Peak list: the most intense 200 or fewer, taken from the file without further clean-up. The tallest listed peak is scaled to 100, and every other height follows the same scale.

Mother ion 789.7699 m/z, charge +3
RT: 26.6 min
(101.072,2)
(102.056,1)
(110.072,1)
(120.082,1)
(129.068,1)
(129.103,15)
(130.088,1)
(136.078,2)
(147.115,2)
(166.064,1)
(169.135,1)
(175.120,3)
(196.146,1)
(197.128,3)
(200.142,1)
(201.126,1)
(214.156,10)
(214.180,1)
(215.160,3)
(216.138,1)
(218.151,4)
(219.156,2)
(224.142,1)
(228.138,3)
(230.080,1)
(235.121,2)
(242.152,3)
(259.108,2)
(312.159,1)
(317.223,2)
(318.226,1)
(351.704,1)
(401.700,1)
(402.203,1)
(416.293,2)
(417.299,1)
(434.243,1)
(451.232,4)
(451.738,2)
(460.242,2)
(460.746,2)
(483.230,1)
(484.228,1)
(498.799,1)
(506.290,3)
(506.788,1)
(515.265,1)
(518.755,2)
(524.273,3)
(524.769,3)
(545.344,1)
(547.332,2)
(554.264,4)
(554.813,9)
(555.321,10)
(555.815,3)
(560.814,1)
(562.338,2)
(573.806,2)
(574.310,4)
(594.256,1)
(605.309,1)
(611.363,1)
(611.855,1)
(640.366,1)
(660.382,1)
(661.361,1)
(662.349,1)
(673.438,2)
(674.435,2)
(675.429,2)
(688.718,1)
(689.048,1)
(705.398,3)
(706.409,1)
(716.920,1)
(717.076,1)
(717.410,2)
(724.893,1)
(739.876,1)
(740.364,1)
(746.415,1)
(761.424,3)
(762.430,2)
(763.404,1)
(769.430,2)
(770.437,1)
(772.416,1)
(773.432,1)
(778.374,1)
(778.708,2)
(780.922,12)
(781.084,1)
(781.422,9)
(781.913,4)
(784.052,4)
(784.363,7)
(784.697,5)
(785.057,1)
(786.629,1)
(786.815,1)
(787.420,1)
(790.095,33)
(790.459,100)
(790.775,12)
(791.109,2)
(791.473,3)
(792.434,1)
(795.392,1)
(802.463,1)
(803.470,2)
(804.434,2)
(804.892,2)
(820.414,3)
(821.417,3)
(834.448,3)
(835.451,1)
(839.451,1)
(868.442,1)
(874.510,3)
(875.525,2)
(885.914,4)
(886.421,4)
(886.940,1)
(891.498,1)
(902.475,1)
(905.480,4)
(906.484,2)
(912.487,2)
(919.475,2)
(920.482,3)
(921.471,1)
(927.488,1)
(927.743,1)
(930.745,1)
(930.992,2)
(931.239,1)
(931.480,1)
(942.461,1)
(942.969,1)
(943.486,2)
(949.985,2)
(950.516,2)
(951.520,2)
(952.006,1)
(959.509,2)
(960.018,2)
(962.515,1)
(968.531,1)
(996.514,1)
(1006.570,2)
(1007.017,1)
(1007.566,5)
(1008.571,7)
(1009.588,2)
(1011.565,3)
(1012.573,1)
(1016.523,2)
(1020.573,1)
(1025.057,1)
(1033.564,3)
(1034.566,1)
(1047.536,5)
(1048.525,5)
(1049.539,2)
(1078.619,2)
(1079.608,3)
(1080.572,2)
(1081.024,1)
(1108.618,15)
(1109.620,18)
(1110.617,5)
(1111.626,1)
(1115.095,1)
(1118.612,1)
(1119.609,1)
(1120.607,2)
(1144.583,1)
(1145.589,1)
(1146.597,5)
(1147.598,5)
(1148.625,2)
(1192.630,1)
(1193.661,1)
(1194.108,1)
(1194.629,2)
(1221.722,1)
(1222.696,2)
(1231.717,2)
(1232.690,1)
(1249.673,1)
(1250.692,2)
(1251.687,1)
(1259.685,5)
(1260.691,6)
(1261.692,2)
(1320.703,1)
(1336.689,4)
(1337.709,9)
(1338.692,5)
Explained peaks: y1 175.120, y3 416.293, y4 545.344, y5 660.382, y6 761.424, y7 874.510, y8 1011.565, y8++ 506.290, y9 1108.618, y9++ 554.813, y10 1221.722, y10++ 611.363, b5 605.309, b8 820.414, b9 919.475, b9++ 460.242, b10 1047.536, b10++ 524.273, b11 1146.597, b11++ 573.806, b12 1259.685, y3-NH3++ 200.142, b8-H2O++ 401.700, b9-H2O++ 451.232, b10-H2O++ 515.265, a11 1118.612, int. LGG 228.138, imm(Q) 101.072, imm(E) 102.056, imm(H) 110.072, imm(Y) 136.078, b8-H2O++ isotope 402.203, y3 isotope 417.299, b9++ isotope 460.746, y8++ isotope 506.788, y6 isotope 762.430, b8 isotope 821.417, b9 isotope 920.482, y8 isotope 1012.573, y9 isotope 1109.620, y9 2nd isotope 1110.617, y9 3rd isotope 1111.626, a11 isotope 1119.609, b11 isotope 1147.598, b12 isotope 1260.691, b12 2nd isotope 1261.692
Best match: RGDYLGGTVQVIPHITDEIKR (confidence 0.90)
Modifications: none | Molecular formula: C104H171N31O32 | Calculated mass: 2366.2706 Da | Cleavages seen: 13 of 20 | From protein: CTP synthase (pyrG, A0A4P6HL46) | Location: 105-125

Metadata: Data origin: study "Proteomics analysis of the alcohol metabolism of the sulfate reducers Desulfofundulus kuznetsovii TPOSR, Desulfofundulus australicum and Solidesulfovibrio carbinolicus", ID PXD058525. Sample conditions: material: cells; genotype: wild type; treatment: electron donor: ethanol; dose: 20 mM; medium: sulfate basal medium with cobalt and vitamin B12; time: mid-exponential phase. The enzyme used for digestion was trypsin. These are HCD spectra acquired on Orbitrap Exploris 480.